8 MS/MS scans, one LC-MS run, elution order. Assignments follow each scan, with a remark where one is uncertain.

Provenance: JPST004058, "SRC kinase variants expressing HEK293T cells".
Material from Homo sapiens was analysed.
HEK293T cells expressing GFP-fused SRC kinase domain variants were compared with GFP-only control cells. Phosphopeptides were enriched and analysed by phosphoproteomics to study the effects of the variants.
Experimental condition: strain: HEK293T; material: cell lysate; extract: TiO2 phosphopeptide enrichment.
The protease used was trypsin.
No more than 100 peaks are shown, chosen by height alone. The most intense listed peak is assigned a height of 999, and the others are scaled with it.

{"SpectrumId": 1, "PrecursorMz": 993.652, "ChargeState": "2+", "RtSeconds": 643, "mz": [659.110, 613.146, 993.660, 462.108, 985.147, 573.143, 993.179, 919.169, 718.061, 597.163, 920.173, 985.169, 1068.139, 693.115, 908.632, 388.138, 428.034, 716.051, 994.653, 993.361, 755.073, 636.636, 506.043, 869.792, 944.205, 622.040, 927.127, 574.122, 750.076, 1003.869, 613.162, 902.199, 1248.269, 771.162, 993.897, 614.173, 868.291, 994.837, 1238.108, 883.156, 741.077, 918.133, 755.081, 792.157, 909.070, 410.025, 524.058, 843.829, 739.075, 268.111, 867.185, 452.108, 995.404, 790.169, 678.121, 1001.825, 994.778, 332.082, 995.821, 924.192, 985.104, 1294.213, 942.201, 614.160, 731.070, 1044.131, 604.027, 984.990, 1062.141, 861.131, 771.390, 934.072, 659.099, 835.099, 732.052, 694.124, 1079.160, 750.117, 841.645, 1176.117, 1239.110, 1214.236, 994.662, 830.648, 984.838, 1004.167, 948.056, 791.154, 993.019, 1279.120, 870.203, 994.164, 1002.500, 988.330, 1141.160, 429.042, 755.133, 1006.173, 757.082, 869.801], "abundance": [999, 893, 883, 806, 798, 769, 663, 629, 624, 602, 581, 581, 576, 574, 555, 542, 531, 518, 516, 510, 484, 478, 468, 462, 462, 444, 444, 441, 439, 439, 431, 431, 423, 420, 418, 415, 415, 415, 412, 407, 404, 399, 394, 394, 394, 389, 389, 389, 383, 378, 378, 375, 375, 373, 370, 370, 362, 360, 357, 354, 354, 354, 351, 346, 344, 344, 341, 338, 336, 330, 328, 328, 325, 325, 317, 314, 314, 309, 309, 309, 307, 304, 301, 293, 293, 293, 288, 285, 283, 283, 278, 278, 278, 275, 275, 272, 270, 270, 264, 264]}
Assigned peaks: no ion series assigned
Ranked matches: no reliable match

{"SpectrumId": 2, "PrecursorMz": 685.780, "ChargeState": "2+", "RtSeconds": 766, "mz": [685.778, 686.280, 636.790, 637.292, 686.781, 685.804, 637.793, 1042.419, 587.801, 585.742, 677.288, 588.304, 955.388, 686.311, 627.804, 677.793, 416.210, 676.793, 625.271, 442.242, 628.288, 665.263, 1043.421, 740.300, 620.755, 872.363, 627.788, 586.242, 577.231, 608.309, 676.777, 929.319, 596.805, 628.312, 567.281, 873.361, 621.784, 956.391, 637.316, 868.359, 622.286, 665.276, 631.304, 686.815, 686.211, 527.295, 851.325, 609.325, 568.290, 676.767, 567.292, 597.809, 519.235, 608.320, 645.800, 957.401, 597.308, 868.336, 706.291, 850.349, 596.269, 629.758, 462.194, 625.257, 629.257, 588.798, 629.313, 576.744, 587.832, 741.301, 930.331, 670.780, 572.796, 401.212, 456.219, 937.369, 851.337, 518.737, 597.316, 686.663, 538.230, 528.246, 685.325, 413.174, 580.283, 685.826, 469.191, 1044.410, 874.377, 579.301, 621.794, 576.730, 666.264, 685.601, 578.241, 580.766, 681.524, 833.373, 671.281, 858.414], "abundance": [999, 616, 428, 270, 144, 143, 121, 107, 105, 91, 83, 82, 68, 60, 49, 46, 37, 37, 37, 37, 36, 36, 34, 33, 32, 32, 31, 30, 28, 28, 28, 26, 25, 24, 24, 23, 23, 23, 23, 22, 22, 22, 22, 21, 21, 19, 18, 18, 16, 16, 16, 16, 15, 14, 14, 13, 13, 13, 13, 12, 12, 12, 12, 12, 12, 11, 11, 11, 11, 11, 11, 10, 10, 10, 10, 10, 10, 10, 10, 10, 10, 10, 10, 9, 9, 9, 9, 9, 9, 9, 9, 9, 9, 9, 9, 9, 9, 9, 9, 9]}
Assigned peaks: no ion series assigned
Ranked matches: no reliable match

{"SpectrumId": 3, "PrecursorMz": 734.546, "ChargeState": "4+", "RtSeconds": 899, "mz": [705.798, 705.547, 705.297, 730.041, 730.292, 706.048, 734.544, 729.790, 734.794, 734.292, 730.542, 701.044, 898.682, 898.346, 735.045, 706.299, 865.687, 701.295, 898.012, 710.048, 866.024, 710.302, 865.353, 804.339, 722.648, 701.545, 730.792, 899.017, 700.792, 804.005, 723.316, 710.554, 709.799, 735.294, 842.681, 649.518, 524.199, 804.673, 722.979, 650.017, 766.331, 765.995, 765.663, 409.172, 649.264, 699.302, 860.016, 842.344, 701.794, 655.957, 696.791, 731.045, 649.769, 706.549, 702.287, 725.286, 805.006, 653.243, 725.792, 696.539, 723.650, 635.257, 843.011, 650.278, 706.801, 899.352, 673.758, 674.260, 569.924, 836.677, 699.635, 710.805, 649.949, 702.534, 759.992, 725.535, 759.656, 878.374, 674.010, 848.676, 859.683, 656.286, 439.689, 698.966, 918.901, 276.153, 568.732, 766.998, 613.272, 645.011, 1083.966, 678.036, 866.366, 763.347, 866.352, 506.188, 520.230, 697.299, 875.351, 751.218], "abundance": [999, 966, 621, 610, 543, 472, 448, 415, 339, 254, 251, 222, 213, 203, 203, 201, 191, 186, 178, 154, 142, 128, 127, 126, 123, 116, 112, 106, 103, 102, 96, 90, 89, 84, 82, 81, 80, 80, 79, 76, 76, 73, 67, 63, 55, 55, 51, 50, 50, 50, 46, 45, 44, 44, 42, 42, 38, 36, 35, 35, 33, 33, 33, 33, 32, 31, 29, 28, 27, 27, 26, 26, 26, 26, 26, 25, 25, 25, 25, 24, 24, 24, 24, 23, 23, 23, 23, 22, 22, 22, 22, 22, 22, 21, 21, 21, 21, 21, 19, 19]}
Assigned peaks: no ion series assigned
Ranked matches: no peptide assigned

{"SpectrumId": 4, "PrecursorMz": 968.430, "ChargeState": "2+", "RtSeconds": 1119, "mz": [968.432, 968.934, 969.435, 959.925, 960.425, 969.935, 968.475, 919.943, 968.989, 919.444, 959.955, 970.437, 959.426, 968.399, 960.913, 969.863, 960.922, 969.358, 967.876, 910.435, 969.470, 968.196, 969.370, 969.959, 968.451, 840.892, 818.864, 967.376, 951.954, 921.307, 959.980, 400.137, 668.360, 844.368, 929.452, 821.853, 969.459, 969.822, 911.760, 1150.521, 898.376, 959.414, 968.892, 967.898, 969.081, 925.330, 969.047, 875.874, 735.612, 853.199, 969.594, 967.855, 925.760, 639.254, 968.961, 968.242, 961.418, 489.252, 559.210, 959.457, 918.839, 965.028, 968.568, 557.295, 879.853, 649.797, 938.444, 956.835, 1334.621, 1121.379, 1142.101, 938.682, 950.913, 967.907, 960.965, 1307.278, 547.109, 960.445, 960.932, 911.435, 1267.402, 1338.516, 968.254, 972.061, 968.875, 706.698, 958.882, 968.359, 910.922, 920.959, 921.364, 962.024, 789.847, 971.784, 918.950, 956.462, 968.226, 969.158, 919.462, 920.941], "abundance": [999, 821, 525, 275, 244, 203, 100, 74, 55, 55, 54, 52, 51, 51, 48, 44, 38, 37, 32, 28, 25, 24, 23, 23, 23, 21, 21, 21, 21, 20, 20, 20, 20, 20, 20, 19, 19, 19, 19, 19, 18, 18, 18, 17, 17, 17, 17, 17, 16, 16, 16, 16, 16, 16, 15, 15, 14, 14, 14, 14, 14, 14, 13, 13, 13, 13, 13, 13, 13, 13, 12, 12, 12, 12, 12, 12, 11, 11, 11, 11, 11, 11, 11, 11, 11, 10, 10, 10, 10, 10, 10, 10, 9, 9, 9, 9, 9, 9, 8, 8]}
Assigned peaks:
- 919.444: y9
- 959.426: p-H2O(2+)
- 959.925: p-NH3(2+)
- 968.432: p(2+)
- 960.425: p-NH3(2+) isotope
- 960.922: p-NH3(2+) 2nd isotope
- 961.418: p-NH3(2+) 3rd isotope
Ranked matches: {"FHC(+57.02)QNGC(+57.02)ILGDEMGLGK": 0.25}

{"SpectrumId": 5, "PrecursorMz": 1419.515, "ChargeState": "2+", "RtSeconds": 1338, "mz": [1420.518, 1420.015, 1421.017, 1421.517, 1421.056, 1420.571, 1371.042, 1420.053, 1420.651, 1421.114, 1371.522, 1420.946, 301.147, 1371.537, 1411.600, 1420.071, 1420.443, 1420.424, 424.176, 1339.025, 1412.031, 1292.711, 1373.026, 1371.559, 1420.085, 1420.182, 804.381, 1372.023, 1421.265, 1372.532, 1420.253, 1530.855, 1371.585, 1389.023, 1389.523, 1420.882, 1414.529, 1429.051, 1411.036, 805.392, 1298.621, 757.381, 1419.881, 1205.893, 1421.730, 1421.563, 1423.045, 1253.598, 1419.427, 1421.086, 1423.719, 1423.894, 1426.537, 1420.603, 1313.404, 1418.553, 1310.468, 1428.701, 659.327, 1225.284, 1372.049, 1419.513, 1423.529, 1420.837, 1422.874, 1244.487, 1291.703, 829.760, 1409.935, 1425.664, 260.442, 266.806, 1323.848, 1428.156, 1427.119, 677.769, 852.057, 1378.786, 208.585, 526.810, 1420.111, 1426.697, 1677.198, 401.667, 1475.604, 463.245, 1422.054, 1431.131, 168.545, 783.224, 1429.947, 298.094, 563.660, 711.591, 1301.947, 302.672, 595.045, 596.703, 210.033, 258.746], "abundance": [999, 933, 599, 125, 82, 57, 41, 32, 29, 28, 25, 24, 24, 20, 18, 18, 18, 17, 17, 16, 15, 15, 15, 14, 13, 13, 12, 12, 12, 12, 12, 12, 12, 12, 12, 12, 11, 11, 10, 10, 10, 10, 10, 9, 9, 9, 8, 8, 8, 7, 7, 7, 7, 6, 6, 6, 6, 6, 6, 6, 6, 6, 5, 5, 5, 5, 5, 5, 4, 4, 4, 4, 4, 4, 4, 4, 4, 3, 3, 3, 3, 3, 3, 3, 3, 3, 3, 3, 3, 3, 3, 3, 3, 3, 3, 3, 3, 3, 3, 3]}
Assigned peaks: no ion series assigned
Ranked matches: none found

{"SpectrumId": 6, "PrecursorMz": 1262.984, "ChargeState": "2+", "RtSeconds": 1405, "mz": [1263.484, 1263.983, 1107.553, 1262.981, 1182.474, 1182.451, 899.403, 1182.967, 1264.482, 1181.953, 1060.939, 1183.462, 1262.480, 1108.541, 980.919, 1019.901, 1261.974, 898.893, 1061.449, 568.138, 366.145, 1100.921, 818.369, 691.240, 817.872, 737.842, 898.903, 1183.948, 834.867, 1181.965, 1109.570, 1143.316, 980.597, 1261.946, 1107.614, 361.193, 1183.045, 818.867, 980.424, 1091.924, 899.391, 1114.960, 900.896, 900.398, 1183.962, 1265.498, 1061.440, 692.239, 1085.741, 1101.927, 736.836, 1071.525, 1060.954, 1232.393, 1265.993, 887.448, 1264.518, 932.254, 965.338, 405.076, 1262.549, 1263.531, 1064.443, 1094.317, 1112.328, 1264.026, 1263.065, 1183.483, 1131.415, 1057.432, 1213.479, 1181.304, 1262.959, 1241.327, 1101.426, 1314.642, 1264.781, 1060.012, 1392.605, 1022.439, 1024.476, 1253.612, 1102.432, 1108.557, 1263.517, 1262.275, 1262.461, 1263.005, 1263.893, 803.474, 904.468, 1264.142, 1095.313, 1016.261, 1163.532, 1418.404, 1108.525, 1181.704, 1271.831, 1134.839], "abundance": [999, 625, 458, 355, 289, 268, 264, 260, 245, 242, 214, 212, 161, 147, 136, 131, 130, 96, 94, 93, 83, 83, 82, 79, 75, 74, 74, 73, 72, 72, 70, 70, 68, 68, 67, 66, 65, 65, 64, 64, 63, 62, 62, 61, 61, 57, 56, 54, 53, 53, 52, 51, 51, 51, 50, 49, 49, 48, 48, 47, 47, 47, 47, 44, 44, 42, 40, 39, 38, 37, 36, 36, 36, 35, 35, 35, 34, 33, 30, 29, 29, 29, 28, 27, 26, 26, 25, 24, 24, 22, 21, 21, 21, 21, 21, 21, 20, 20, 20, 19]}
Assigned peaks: no ion series assigned
Ranked matches: unidentified

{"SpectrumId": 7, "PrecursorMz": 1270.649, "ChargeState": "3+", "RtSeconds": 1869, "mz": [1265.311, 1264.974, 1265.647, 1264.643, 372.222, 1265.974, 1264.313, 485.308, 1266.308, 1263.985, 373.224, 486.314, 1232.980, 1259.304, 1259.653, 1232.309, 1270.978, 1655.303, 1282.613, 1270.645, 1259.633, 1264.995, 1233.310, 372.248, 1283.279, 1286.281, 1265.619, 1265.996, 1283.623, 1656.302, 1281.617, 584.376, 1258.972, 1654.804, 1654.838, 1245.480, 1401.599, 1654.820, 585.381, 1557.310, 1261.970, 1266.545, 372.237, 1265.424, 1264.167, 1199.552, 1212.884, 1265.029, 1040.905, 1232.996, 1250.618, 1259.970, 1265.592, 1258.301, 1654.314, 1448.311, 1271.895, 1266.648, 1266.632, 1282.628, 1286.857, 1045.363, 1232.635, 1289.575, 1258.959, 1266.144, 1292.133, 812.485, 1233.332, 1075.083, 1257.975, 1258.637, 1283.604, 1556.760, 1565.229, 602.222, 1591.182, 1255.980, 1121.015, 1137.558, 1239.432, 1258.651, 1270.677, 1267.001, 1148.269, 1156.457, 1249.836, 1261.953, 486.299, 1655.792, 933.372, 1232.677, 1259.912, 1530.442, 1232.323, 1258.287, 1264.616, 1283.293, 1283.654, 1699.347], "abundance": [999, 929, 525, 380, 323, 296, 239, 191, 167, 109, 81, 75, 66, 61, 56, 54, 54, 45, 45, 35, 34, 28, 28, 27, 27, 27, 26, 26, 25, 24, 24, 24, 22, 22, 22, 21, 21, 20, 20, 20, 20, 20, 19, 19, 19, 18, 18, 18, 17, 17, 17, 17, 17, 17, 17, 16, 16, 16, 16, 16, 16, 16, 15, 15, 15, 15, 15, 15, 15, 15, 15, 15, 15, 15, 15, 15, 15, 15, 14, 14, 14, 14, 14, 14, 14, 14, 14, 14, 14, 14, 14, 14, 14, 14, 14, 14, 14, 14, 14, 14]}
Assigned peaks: no ion series assigned
Ranked matches: unassigned

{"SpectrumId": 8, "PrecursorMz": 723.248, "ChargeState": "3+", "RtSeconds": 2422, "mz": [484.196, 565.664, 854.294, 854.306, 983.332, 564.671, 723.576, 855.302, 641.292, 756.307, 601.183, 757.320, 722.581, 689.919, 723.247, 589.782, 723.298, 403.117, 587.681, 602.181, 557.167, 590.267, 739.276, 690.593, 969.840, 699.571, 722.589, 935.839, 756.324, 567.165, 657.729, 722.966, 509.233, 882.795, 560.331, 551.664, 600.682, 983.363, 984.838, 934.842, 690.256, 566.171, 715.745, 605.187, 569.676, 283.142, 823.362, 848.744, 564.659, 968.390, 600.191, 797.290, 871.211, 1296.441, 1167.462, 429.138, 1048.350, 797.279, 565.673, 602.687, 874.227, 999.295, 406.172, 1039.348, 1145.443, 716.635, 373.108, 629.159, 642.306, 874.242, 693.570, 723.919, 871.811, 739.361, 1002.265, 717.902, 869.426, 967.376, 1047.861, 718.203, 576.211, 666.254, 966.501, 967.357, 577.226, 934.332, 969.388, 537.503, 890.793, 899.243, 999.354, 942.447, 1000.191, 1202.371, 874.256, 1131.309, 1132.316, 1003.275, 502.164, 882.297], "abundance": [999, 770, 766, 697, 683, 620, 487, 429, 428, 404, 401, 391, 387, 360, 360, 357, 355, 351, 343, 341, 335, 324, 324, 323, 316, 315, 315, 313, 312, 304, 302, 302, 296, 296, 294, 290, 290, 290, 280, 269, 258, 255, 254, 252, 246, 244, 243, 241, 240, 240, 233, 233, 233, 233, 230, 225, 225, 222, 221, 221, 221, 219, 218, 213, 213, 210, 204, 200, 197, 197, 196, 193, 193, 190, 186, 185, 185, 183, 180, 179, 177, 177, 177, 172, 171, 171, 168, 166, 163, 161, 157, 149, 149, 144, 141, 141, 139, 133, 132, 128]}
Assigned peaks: no ion series assigned
Ranked matches: unknown